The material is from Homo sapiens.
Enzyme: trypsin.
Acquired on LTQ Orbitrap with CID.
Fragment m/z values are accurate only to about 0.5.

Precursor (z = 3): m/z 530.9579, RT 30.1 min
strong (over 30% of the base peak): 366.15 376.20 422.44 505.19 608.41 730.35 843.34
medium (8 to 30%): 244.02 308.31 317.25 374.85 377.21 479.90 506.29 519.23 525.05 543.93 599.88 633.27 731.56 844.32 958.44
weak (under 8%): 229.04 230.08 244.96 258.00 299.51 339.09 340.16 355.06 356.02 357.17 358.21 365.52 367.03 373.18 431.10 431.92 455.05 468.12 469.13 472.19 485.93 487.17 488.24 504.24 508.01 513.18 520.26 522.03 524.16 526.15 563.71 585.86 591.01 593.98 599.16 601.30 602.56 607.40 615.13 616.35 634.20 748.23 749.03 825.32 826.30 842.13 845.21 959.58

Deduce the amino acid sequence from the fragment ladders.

Precursor m/z 530.9579 at 3+ works out to 1589.852 Da neutral mass.

In the y series, reading runs from the C-terminus and begins at water plus a proton (19.018):
y1 376.20: +357.18 = K(+229.16)
y2 505.19: +128.99 = E
y3 633.27: +128.08 = Q
y4 748.23: +114.96 = D
Final y -> MH+: 842.63 = a gap, not read here

For the b series, read from the N-terminus and start from a proton (1.007):
b2 472.19: +471.18 = a gap that could be E + L/I, or N + Q, after taking off the terminal +229.16
b3 601.30: +129.11 = E
b4 730.35: +129.05 = E
b5 843.34: +112.99 = L/I
b6 958.44: +115.10 = D
From: last b ion; to: whole peptide (MH+ - H2O); difference: 614.41 = a gap, not read here

Reading, N- to C-terminus: [471.18 Da]EELDQEK[TMT6plex] (unresolved stretches are given as masses). L stands for leucine or isoleucine, which have the same mass.

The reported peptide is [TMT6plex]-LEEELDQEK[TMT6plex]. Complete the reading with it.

471.18: [TMT6plex]-LE, 471.290 by calculation
The peptide's calculated mass is 1589.855 Da.

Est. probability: 99%
Fragment assignments:
* 317.25 = y3 2+
* 366.15 = b4 2+
* 374.85 = y4 2+
* 376.20 = y1
* 377.21 = y1 M+1
* 422.44 = b5 2+
* 431.10 = y5 2+
* 472.19 = b2
* 479.90 = b6 2+
* 505.19 = y2
* 506.29 = y2 M+1
* 525.05 = precursor-H2O 3+
* 543.93 = b7 2+
* 601.30 = b3
* 608.41 = b8 2+
* 633.27 = y3
* 634.20 = y3 M+1
* 730.35 = b4
* 748.23 = y4
* 825.32 = b5-H2O
* 826.30 = b5-H2O M+1
* 843.34 = b5
* 844.32 = b5 M+1
* 958.44 = b6
* 959.58 = b6 M+1